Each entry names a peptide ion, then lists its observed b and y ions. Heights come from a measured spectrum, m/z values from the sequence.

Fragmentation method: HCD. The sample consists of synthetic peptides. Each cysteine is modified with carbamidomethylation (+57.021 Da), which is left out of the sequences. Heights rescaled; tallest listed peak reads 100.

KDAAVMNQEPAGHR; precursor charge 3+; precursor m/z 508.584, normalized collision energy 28
537.289 / 100 "y5", 269.148 / 29 "y5^2+", 485.272 / 24 "b5", 616.312 / 15 "b6", 666.332 / 12 "y6", 858.414 / 11 "b8", 365.681 / 8 "b7^2+", 440.236 / 7 "y4", 730.355 / 7 "b7", 429.711 / 6 "b8^2+"
987.456 / 6 "b9", 369.199 / 5 "y3", 386.203 / 4 "b4", 494.232 / 4 "b9^2+", 698.325 / 4 "y13^2+", 175.119 / 3 "y1", 520.241 / 3 "y9^2+", 794.390 / 3 "y7", 244.129 / 2 "b2", 315.166 / 2 "b3"
454.720 / 2 "y8^2+", 640.812 / 2 "y12^2+", 908.433 / 2 "y8", 308.660 / 1 "b6^2+"

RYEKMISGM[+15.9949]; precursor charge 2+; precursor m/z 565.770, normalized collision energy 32
166.053 / 100 "y1", 821.434 / 70 "b6", 708.350 / 51 "b5", 223.075 / 48 "y2", 310.107 / 48 "y3", 965.487 / 30 "b8", 577.309 / 26 "b4", 908.466 / 23 "b7", 449.214 / 16 "b3", 483.247 / 12 "b8^2+"
411.221 / 11 "b6^2+", 423.191 / 9 "y4", 454.737 / 7 "b7^2+", 320.172 / 4 "b2", 354.679 / 4 "b5^2+", 554.231 / 4 "y5"

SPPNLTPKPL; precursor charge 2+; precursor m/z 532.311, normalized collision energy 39
229.155 / 100 "y2", 879.530 / 26 "y8", 185.092 / 24 "b2", 454.302 / 21 "y4", 488.795 / 6 "y9^2+", 555.350 / 6 "y5", 357.250 / 5 "y3", 782.477 / 5 "y7", 282.145 / 3 "b3", 396.188 / 3 "b4"
440.269 / 3 "y8^2+", 509.272 / 2 "b5", 668.434 / 2 "y6", 132.102 / 1 "y1", 610.320 / 1 "b6"

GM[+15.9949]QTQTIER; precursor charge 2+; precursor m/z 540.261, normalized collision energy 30
875.458 / 100 "y7", 747.400 / 63 "y6", 205.064 / 58 "b2", 518.293 / 51 "y4", 333.123 / 24 "b3", 438.233 / 17 "y7^2+", 511.750 / 11 "y8^2+", 646.352 / 8 "y5", 562.229 / 6 "b5", 434.170 / 2 "b4"

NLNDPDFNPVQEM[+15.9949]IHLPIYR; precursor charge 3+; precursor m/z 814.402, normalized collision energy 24
993.001 / 100 "y16^2+", 1107.536 / 39 "y18^2+", 228.134 / 37 "b2", 756.406 / 28 "y12^2+", 1050.515 / 26 "y17^2+", 457.204 / 23 "b4", 813.427 / 16 "y13^2+", 548.319 / 15 "y4", 886.961 / 11 "y14^2+", 342.177 / 7 "b3"
944.475 / 5 "y15^2+", 798.462 / 4 "y6", 661.403 / 3 "y5", 1511.804 / 3 "y12", 175.119 / 2 "y1", 816.352 / 2 "b7", 930.395 / 2 "b8", 1315.683 / 2 "y10", 594.316 / 1 "y9^2+", 658.345 / 1 "y10^2+"
911.546 / 1 "y7", 1187.624 / 1 "y9"

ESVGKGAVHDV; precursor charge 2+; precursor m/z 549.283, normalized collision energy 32
782.416 / 100 "y8", 370.172 / 95 "y3", 540.278 / 93 "y5", 490.743 / 81 "b10^2+", 597.299 / 69 "y6", 217.082 / 44 "b2", 728.394 / 38 "b8", 391.711 / 33 "y8^2+", 881.484 / 30 "y9", 484.762 / 29 "y10^2+"
233.113 / 28 "y2", 441.246 / 26 "y9^2+", 725.394 / 22 "y7", 433.230 / 21 "b9^2+", 469.241 / 16 "y4", 629.325 / 14 "b7", 865.453 / 10 "b9", 968.516 / 8 "y10", 363.201 / 7 "y7^2+", 316.150 / 5 "b3"
118.086 / 4 "y1", 501.267 / 4 "b5", 558.288 / 4 "b6"

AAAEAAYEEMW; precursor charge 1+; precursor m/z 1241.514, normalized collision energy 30
414.198 / 100 "b5", 485.235 / 74 "b6", 343.161 / 59 "b4", 648.299 / 27 "b7", 214.119 / 26 "b3", 205.097 / 22 "y1", 777.341 / 21 "b8", 906.384 / 18 "b9", 336.138 / 14 "y2", 143.081 / 13 "b2"

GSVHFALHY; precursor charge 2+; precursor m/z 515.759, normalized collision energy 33
394.198 / 100 "y6^2+", 319.140 / 93 "y2", 712.378 / 59 "b7", 599.294 / 56 "b6", 650.330 / 56 "y5", 787.389 / 35 "y6", 425.222 / 31 "b8^2+", 381.188 / 30 "b4", 503.261 / 24 "y4", 528.257 / 22 "b5"
182.081 / 16 "y1", 432.224 / 15 "y3", 443.732 / 15 "y7^2+", 487.248 / 12 "y8^2+", 145.061 / 6 "b2", 849.437 / 3 "b8", 886.457 / 3 "y7"

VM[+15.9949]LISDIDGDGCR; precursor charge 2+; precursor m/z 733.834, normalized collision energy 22
994.389 / 100 "y9", 1220.558 / 56 "y11", 360.195 / 50 "b3", 247.111 / 46 "b2", 473.279 / 39 "b4", 1107.474 / 35 "y10", 679.246 / 22 "y6", 907.357 / 21 "y8", 564.219 / 14 "y5", 684.300 / 12 "y12^2+"
792.331 / 10 "y7", 392.171 / 9 "y3", 675.338 / 9 "b6", 788.422 / 9 "b7", 560.311 / 8 "b5", 903.449 / 5 "b8", 175.119 / 2 "y1", 507.198 / 2 "y4", 610.782 / 2 "y11^2+", 1075.498 / 2 "b10"

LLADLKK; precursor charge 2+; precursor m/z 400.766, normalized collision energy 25
574.356 / 100 "y5", 687.440 / 35 "y6", 227.175 / 24 "b2", 388.292 / 10 "y3", 344.224 / 9 "y6^2+", 503.319 / 7 "y4", 275.208 / 4 "y2", 413.239 / 4 "b4", 147.113 / 3 "y1", 287.682 / 2 "y5^2+"
298.213 / 2 "b3"